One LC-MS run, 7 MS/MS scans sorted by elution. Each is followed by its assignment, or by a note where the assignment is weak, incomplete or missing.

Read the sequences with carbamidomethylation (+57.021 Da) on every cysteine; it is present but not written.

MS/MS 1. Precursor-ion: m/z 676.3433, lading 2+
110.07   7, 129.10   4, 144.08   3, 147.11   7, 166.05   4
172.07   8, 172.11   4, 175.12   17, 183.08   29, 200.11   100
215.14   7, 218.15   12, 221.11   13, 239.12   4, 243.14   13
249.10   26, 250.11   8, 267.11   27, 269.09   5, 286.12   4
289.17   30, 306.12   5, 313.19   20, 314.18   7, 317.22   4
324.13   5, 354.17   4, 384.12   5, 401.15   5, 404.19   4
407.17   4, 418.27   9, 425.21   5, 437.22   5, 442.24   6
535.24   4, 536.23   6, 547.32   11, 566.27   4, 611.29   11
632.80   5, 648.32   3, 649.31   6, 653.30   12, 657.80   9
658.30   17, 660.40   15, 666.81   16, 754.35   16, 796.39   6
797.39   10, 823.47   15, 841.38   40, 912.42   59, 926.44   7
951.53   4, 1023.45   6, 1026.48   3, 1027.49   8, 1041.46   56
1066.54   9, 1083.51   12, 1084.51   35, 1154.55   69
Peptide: NGNDQYLETVAK
How sure: 90%
Order taken from the database: N1-G2
Assigned peaks: [(129.10, "y1-H2O"), (144.08, "a2"), (147.11, "y1"), (172.07, "b2"), (218.15, "y2"), (269.09, "b3-NH3"), (286.12, "b3"), (317.22, "y3"), (384.12, "b4-NH3"), (401.15, "b4"), (418.27, "y4"), (547.32, "y5"), (660.40, "y6"), (823.47, "y7"), (951.53, "y8")]
Probably mixed in: AQLEASTSEFDR, 2+, precursor 677.33. Ions: y1 175.12, b2 200.11, b3 313.19, y3 437.22, b4 442.24, y4 566.27, y5 653.30, y6 754.35, y7 841.38, y8 912.42, y9 1041.46, y10 1154.55

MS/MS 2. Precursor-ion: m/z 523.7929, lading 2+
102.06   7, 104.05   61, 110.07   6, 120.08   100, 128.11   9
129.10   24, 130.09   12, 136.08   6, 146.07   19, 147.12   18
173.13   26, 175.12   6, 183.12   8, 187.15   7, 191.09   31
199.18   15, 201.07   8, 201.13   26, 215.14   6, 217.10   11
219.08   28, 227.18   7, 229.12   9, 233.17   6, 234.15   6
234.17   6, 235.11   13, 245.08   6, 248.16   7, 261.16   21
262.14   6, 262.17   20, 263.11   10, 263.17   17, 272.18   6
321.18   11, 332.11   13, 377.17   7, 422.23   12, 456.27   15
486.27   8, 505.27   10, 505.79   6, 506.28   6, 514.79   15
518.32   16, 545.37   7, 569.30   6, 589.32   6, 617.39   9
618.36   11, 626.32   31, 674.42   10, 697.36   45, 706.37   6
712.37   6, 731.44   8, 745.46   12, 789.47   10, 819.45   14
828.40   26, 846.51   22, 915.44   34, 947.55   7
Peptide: QETAVFVPR
How sure: 55%
Alternative assignments: EWLISDKR, probability 15%
The evidence is split between these peptides.
Assigned peaks for the first candidate: [(120.08, "imm(F)"), (272.18, "y2"), (514.79, "p-H2O^2+"), (617.39, "y5"), (789.47, "y7")]

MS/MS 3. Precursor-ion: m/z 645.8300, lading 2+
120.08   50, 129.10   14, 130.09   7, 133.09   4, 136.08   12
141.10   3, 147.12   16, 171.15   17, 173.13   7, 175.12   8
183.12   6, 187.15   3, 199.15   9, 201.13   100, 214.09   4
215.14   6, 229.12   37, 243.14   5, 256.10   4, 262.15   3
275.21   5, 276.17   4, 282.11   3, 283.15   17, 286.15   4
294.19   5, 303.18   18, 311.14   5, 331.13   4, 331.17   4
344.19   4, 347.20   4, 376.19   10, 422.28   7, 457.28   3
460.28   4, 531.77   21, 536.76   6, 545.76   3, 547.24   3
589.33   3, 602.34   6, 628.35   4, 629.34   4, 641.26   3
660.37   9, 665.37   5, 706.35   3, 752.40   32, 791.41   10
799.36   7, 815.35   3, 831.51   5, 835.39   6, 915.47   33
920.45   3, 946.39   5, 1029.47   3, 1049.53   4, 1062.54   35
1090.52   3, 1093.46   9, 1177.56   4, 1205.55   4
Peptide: DIFYSNEFKK
How sure: 99%
Order taken from the database: D1-I2, N6-E7
Assigned peaks: [(120.08, "imm(F)"), (129.10, "y1-H2O"), (130.09, "y1-NH3"), (136.08, "imm(Y)"), (147.12, "y1"), (201.13, "a2"), (229.12, "b2"), (275.21, "y2"), (276.17, "internal FK"), (283.15, "internal FY-CO"), (311.14, "internal FY"), (331.13, "internal SNE"), (376.19, "b3"), (422.28, "y3"), (531.77, "y8^2+"), (665.37, "y5"), (752.40, "y6"), (915.47, "y7"), (1062.54, "y8")]
Probably mixed in: IETIEISEDSR, 2+, precursor 646.33. Ions: y1 175.12, b2 243.14, y2 262.15, b3 344.19, y6 706.35, y7 835.39, y9 1049.53

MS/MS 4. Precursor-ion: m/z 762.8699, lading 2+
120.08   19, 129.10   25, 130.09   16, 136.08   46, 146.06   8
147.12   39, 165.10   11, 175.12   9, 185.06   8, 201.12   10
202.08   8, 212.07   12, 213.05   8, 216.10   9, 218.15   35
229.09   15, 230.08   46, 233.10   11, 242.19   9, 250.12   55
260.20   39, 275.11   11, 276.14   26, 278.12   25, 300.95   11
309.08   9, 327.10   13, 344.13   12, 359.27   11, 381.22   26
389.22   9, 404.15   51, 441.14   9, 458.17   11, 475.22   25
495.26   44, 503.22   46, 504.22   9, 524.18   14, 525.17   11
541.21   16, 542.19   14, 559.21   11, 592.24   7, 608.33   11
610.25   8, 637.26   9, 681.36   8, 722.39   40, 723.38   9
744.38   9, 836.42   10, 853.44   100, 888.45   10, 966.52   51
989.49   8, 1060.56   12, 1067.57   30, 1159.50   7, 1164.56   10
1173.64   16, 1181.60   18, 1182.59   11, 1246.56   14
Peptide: DNNNTIMNINYAK
How sure: 99%
Order taken from the database: D1-N2, N8-I9
Assigned peaks: [(129.10, "y1-H2O"), (130.09, "y1-NH3"), (136.08, "imm(Y)"), (147.12, "y1"), (201.12, "y2-NH3"), (202.08, "a2"), (212.07, "b2-H2O"), (216.10, "internal NT"), (218.15, "y2"), (229.09, "internal NN"), (230.08, "b2"), (250.12, "internal NY-CO"), (278.12, "internal NY"), (327.10, "b3-NH3"), (344.13, "b3"), (381.22, "y3"), (458.17, "b4"), (495.26, "y4"), (541.21, "b5-H2O"), (542.19, "b5-NH3"), (722.39, "y6"), (853.44, "y7"), (966.52, "y8"), (1067.57, "y9")]

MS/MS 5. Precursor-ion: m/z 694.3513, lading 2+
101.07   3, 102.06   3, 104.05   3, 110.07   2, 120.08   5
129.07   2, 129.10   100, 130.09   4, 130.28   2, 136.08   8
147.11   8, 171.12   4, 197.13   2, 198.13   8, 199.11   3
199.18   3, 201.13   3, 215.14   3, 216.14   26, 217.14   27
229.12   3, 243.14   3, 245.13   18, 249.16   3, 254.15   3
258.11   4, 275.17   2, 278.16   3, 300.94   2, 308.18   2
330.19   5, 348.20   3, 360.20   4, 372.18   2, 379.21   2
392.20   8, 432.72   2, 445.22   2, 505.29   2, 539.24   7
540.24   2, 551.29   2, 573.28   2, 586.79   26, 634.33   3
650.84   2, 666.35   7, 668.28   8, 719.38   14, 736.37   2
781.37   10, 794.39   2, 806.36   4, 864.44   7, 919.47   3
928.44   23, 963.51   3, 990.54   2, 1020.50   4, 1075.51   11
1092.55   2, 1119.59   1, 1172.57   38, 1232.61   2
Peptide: SKPFFLECTMK
How sure: 99%
Order taken from the database: none
Assigned peaks: [(102.06, "imm(E)"), (104.05, "imm(M)"), (120.08, "imm(F)"), (129.10, "y1-H2O"), (130.09, "y1-NH3"), (147.11, "y1"), (198.13, "b2-H2O"), (199.11, "b2-NH3"), (216.14, "b2"), (278.16, "y2"), (379.21, "y3"), (392.20, "internal PFF"), (505.29, "internal PFFL"), (539.24, "y4"), (586.79, "y9^2+"), (634.33, "internal PFFLE"), (650.84, "y10^2+"), (668.28, "y5"), (781.37, "y6"), (928.44, "y7"), (1075.51, "y8"), (1172.57, "y9")]
Probably mixed in: VAHPTTEQVEASLPAFEQK, 3+, precursor 694.70. Ions: b2 171.12, y2 275.17, b3 308.18, y4 551.29, y6 719.38, b7 736.37, b8 864.44, b9 963.51, y9 990.54, b10 1092.55

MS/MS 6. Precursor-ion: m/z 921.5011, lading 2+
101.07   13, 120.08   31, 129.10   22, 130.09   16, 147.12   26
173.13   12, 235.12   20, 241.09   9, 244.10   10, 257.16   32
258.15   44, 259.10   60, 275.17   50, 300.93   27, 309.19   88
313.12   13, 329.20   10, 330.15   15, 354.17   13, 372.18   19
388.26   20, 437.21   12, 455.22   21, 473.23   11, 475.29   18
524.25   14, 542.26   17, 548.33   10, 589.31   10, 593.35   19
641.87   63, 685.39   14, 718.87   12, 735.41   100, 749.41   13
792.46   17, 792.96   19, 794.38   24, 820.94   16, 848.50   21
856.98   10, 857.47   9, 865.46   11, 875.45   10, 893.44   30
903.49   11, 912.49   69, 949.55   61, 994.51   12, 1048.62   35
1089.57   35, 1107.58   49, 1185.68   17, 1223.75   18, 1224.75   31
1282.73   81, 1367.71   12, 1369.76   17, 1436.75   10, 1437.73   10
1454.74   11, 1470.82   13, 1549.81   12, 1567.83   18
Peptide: EEITSPHVTLPYSIQK
How sure: 99%
Order taken from the database: P11-Y12
Assigned peaks: [(101.07, "imm(Q)"), (129.10, "y1-H2O"), (130.09, "y1-NH3"), (147.12, "y1"), (235.12, "internal PH"), (241.09, "b2-H2O"), (257.16, "y2-H2O"), (258.15, "y2-NH3"), (259.10, "b2"), (275.17, "y2"), (354.17, "b3-H2O"), (372.18, "b3"), (388.26, "y3"), (455.22, "b4-H2O"), (473.23, "b4"), (475.29, "y4"), (542.26, "b5-H2O"), (548.33, "internal PHVTL"), (589.31, "internal PYSIQ"), (593.35, "y10^2+"), (641.87, "y11^2+"), (685.39, "y12^2+"), (718.87, "b13-H2O^2+"), (735.41, "y6"), (792.46, "y14^2+"), (792.96, "y14^2+ M+1"), (794.38, "b7"), (848.50, "y7"), (856.98, "y15^2+"), (865.46, "a8"), (875.45, "b8-H2O"), (893.44, "b8"), (912.49, "p-H2O^2+"), (949.55, "y8"), (994.51, "b9"), (1048.62, "y9"), (1089.57, "b10-H2O"), (1107.58, "b10"), (1185.68, "y10"), (1282.73, "y11"), (1367.71, "b12"), (1369.76, "y12"), (1454.74, "b13"), (1470.82, "y13"), (1549.81, "b14-H2O"), (1567.83, "b14")]

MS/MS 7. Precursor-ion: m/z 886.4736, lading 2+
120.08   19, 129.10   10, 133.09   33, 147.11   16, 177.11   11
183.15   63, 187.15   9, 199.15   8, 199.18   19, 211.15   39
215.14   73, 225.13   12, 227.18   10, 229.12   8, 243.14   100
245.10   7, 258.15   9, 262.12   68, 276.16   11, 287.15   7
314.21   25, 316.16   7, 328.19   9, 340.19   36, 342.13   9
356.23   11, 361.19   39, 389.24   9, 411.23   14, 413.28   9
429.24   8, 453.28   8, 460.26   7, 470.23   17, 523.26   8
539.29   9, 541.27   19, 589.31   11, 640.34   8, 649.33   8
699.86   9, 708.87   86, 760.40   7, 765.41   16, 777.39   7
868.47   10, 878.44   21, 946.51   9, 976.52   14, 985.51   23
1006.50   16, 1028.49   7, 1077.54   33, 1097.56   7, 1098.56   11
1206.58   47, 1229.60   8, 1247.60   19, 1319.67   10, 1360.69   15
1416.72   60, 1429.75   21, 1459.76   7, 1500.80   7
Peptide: ELLPIEAQTQMEIEK
How sure: 99%
Order taken from the database: E1-L2, M11-E12
Assigned peaks: [(129.10, "y1-H2O"), (147.11, "y1"), (183.15, "internal LP-CO"), (199.18, "internal LL-CO"), (211.15, "internal LP"), (215.14, "a2"), (225.13, "b2-H2O"), (227.18, "internal LL"), (243.14, "b2"), (258.15, "y2-H2O"), (276.16, "y2"), (340.19, "internal PIE"), (356.23, "b3"), (389.24, "y3"), (411.23, "internal PIEA"), (453.28, "b4"), (539.29, "internal PIEAQ"), (640.34, "internal PIEAQT"), (649.33, "y5"), (699.86, "y12-H2O^2+"), (708.87, "y12^2+"), (765.41, "y13^2+"), (777.39, "y6"), (878.44, "y7"), (1006.50, "y8"), (1077.54, "y9"), (1206.58, "y10"), (1319.67, "y11"), (1416.72, "y12")]
Probably mixed in: TLVVIDDASVNAEISAR, 2+, precursor 886.99. Ions: b3 314.21, b4 413.28, y7 760.40, y9 946.51, y12 1247.60, y13 1360.69, y14 1459.76

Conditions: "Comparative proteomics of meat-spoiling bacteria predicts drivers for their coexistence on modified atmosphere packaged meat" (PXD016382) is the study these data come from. Sample details: material: bacterial cells; medium: meat simulation medium; time: exponential growth phase. Proteins were proteolysed with trypsin. Acquired on Q Exactive HF-X with HCD.